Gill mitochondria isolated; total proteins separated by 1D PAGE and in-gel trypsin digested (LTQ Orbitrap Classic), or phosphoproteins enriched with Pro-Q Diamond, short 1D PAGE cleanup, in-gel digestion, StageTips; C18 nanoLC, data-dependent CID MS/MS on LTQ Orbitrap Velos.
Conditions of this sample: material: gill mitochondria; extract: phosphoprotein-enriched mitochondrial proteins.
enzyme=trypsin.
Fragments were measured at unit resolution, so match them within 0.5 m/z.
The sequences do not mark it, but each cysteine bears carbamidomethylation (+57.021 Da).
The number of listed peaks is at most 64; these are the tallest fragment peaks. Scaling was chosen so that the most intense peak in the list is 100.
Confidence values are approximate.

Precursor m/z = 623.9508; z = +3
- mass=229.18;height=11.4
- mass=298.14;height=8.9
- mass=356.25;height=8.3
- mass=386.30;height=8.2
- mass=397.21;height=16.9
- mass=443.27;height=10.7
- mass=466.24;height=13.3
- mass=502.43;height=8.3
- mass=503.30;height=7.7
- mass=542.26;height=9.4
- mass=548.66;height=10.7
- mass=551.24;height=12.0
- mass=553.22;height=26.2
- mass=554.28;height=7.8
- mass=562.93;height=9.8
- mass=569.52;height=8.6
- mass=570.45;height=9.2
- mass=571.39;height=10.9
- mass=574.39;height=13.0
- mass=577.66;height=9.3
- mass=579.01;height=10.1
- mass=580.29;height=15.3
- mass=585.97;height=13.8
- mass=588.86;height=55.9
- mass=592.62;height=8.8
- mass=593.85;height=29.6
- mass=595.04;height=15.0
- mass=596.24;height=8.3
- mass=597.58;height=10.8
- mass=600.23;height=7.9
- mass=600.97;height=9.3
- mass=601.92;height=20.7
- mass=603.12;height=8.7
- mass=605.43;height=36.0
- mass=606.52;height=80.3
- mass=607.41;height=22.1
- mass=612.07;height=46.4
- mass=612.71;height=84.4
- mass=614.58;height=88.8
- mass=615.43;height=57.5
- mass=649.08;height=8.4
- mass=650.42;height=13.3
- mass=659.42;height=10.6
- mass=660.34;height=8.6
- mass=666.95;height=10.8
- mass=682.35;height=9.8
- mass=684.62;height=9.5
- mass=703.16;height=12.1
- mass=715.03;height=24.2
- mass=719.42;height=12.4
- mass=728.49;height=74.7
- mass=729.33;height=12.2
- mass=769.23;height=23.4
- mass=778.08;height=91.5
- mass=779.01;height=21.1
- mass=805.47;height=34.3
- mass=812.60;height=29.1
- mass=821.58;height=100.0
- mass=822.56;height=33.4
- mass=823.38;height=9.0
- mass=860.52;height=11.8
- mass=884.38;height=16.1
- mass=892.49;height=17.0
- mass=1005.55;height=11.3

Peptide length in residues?
The peptide is 17 residues long.

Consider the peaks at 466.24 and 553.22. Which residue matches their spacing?
The gap is 86.98, which matches serine (S), residue mass 87.03.

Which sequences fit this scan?
1. NNSVGKPSAMDSESYQR	firm, 99%

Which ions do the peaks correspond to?
b2: 229.18
b3-H2O: 298.14
b4-H2O: 397.21
y3: 466.24
b11²⁺: 551.24
y4: 553.22
y4 13C: 554.28
b6: 600.23
b13-H2O²⁺: 650.42
b13²⁺: 659.42
y5: 682.35
b14²⁺: 703.16
y13²⁺: 728.49
y6: 769.23
y14²⁺: 778.08
y15²⁺: 821.58
y7: 884.38

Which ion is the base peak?
The ion y15²⁺ gives the peak at m/z 821.58; it corresponds to the last 15 residues (SVGKPSAMDSESYQR), charge 2+.

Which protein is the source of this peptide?
AMP deaminase (A0A8W8L5V8), residues 108 to 124; it is shared, with other genes numbering 1.

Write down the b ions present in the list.
b2, b6, b11, b13 and b14.

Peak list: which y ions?
y3, y4, y5, y6, y7, y13, y14 and y15.